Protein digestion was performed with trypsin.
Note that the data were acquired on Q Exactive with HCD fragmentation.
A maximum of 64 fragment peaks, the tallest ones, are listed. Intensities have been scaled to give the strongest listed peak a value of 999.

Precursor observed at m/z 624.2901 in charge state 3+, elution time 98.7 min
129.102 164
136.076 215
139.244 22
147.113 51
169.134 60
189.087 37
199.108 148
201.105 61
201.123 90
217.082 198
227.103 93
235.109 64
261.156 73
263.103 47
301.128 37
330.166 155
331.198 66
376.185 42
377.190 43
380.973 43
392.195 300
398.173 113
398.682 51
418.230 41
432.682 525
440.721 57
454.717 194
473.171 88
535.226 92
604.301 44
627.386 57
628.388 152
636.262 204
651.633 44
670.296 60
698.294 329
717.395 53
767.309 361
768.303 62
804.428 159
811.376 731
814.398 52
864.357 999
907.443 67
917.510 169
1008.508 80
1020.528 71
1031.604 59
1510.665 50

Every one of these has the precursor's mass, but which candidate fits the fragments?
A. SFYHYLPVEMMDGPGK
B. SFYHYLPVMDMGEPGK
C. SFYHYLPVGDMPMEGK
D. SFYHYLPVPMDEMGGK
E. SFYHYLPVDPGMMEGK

Choose D, SFYHYLPVPMDEMGGK.

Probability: 0.99
Fragment assignments:
mz,ion
147.113,y1
261.156,y3
392.195,y4
636.262,y6
767.309,y7
864.357,y8
432.682,y8++
235.109,b2
398.173,b3
535.226,b4
698.294,b5
811.376,b6
454.717,b7++
129.102,y1-H2O
670.296,a5
301.128,internal YH
473.171,internal PMDE
136.076,imm(Y)